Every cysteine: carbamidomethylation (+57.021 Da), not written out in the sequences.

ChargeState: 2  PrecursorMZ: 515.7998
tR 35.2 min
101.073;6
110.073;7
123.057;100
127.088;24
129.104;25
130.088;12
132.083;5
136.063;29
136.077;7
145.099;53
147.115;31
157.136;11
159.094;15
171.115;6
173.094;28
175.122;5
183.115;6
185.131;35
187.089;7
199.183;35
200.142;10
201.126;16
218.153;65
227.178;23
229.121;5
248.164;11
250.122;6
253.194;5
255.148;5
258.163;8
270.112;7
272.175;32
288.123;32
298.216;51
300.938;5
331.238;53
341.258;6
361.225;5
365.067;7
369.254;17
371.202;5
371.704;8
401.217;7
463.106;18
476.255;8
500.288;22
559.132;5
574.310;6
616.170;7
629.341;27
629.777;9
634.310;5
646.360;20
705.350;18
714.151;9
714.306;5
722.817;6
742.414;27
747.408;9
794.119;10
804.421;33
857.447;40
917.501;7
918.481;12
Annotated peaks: 147.115 y1 +K | 218.153 y2 +A | 634.310 y6 | 705.350 y7 +A | 804.421 y8 +V | 917.501 y9 +L | 227.178 b2 +IL | 129.104 y1-18 | 130.088 y1-17 | 200.142 y2-18 | 201.126 y2-17 | 199.183 a2
Possible sequences:
  ILVADEATAK [secure]
Calculated mass: 1029.5706 Da | Precursor mass error: +14.0 ppm | Matched intensity: 25% | Backbone bonds with an ion: 6 of 9 | Organism: Carnobacterium maltaromaticum | Termini: one end was not made by the enzyme

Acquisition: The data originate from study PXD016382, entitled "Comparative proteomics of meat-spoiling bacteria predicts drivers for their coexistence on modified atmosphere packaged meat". Conditions of this sample: material: bacterial cells; medium: meat simulation medium; time: exponential growth phase. Peptides were produced with trypsin as the protease. Which instrument and fragmentation? Q Exactive HF-X and HCD.